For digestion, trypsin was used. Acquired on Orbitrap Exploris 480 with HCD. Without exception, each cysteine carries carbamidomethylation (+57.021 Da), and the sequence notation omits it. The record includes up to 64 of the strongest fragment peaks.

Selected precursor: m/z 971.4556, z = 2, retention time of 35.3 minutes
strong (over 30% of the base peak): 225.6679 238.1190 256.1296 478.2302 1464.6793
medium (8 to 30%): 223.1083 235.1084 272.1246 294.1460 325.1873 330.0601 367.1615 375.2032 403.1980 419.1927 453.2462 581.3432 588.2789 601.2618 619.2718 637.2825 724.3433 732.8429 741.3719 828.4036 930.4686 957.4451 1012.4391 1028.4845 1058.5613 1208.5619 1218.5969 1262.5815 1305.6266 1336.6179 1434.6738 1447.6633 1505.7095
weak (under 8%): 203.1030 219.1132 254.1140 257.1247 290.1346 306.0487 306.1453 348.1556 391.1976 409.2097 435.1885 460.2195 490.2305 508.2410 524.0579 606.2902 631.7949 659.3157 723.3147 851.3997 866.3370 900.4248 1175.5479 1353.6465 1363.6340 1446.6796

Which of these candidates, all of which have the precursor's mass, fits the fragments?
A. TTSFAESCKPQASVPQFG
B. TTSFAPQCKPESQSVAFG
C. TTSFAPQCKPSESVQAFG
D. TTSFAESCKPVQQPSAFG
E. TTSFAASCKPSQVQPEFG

TTSFAESCKPVQQPSAFG, listed as D.

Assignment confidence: 99%
Peak assignments: [(478.2302, "y5"), (1464.6793, "b13"), (256.1296, "int. PSA"), (238.1190, "int. PSA-H2O"), (272.1246, "b3-H2O"), (403.1980, "int. PSAF"), (930.4686, "y9"), (1208.5619, "b11"), (223.1083, "y2"), (1447.6633, "b13-NH3"), (453.2462, "int. PVQQ"), (1012.4391, "b9"), (1336.6179, "b12"), (419.1927, "b4-H2O"), (1305.6266, "y12"), (1505.7095, "y14"), (1434.6738, "y13"), (1218.5969, "y11"), (619.2718, "b6-H2O"), (1058.5613, "y10"), (732.8429, "b13++"), (235.1084, "int. SF"), (588.2789, "y6-H2O"), (637.2825, "b6"), (294.1460, "y3"), (325.1873, "int. PVQ"), (290.1346, "b3"), (219.1132, "int. FA"), (490.2305, "b5-H2O"), (866.3370, "b8-H2O"), (257.1247, "int. QQ"), (508.2410, "b5"), (435.1885, "int. SFAE"), (606.2902, "y6"), (203.1030, "b2"), (1446.6796, "b13-H2O"), (348.1556, "int. FAE"), (306.1453, "int. SFA"), (460.2195, "y5-H2O"), (851.3997, "b16-H2O++")]